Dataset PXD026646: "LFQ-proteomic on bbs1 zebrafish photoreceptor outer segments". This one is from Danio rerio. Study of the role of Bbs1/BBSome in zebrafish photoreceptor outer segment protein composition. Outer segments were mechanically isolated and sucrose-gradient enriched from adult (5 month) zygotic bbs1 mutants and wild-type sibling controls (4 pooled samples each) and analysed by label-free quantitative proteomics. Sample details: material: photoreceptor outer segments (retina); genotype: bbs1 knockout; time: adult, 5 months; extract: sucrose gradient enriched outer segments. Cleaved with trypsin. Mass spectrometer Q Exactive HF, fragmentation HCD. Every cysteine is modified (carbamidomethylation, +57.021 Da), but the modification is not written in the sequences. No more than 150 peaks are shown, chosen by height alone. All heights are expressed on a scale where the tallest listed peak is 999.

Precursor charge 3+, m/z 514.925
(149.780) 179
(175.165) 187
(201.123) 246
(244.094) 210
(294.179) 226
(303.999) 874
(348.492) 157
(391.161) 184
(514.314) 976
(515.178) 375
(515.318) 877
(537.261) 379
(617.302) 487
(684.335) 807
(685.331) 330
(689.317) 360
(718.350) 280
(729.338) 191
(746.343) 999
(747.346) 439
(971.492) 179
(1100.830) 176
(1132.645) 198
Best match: RPTFDEIFDQFK, probability 0.90
Modifications: none; Formula: C72H103N17O21; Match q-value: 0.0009; Organism: Danio rerio; Order taken from the database: R1-D5, D9-Q10, F11-K12
Fragment assignments:
m/z 746.343: b6
m/z 684.335: y5
m/z 617.302: b5
m/z 747.346: b6 iso1
m/z 537.261: y4
m/z 718.350: a6
m/z 294.179: y2
m/z 244.094: internal DQ
m/z 391.161: internal FDQ